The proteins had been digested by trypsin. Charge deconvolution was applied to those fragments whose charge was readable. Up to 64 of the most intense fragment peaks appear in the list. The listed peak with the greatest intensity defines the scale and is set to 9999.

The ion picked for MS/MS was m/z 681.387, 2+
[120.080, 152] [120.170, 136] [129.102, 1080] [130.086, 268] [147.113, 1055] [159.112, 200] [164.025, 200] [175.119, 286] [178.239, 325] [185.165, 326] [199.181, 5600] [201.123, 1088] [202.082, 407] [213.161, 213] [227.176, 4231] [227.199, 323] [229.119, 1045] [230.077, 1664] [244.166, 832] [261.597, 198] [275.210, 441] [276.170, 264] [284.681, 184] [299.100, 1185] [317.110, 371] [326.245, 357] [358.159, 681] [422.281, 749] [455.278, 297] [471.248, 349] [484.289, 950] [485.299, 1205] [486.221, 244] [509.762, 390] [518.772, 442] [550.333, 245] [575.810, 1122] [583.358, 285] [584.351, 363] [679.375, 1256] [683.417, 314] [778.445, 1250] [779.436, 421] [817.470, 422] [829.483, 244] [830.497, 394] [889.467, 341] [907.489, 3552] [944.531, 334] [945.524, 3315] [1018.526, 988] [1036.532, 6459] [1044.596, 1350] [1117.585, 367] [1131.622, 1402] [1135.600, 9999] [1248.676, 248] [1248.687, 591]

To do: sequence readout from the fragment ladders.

Precursor m/z = 681.387, charge = 2+, neutral mass = 1360.759 Da.

y series, C-terminal end first, starting from the mass of water plus a proton (19.018):
y1 147.113: +128.095 = K
y2 275.210: +128.097 = K
y3 422.281: +147.071 = F
y4 550.333: +128.052 = Q
y5 679.375: +129.042 = E
y6 778.445: +99.070 = V
y7 907.489: +129.044 = E
y8 1036.532: +129.043 = E
y9 1135.600: +99.068 = V
y10 1248.687: +113.087 = L/I
MH+ - last y ion: 113.08 = L/I

b series | from N-terminus | start H+ (1.007):
b2 227.176: +226.169 = tentatively L/I + L/I
b3 326.245: +99.069 = V
b4 455.278: +129.033 = E

The sequence assigned to this spectrum is LLVEEVEQFKK, and its computed mass is 1360.760 Da. Caveat: nothing in these steps tells L from I.

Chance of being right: 99%
Peak assignments:
1135.600: y9
1036.532: y8
199.181: a2
227.176: b2
907.489: y7
679.375: y5
778.445: y6
201.123: internal VE-CO
129.102: y1-H2O
147.113: y1
229.119: internal VE
1018.526: y8-H2O
422.281: y3
358.159: internal VEE
1248.687: y10
518.772: y8 2+
275.210: y2
509.762: y8-H2O 2+
1117.585: y9-H2O
326.245: b3
471.248: internal LVEE
889.467: y7-H2O
185.165: internal LV-CO
455.278: b4
130.086: y1-NH3
276.170: internal FK
550.333: y4
486.221: internal EVEQ
213.161: internal LV
120.080: imm. F